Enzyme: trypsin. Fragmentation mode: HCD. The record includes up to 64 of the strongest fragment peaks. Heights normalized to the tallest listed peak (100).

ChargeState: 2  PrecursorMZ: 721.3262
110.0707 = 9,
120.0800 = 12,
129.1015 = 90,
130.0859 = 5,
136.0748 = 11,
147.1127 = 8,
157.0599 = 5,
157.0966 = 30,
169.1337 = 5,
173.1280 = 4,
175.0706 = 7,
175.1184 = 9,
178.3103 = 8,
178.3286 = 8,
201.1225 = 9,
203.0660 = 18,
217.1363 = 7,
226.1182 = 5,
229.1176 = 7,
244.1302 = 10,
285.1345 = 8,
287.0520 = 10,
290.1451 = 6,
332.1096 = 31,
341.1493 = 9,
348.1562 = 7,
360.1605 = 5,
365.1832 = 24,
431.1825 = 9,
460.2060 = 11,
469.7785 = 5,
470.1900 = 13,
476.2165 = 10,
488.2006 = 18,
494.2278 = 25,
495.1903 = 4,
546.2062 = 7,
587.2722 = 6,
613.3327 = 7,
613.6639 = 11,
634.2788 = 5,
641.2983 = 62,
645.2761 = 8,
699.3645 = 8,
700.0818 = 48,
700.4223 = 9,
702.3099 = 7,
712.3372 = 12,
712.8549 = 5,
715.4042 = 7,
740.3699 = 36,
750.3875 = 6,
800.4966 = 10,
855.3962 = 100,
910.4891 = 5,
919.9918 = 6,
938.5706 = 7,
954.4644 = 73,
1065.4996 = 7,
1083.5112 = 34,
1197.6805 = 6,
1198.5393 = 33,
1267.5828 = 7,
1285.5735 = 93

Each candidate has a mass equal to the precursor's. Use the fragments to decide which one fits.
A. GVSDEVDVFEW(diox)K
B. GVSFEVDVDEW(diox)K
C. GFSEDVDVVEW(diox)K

Answer: A
Matched fragment ions of the b and y series: 14 for A, 7 for B and 3 for C.

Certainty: 90%
Assigned peaks:
- y1, 147.11
- y2, 365.18
- y3, 494.23
- y4, 641.30
- y5, 740.37
- y6, 855.40
- y7, 954.46
- y8, 1083.51
- y9, 1198.54
- y10, 1285.57
- b2, 157.10
- b3, 244.13
- b5, 488.20
- b6, 587.27
- b7, 702.31
- y1-NH3, 130.09
- y2-NH3, 348.16
- y3-H2O, 476.22
- y8-H2O, 1065.50
- y10-H2O(2+), 634.28
- b3-H2O, 226.12
- b4-H2O, 341.15
- b5-H2O, 470.19
- a2, 129.10
- a5, 460.21
- precursor-H2O(2+), 712.34
- int(SD), 203.07
- int(SDE), 332.11
- int(VSDE), 431.18
- int(FEW(diox)), 495.19
- immonium F, 120.08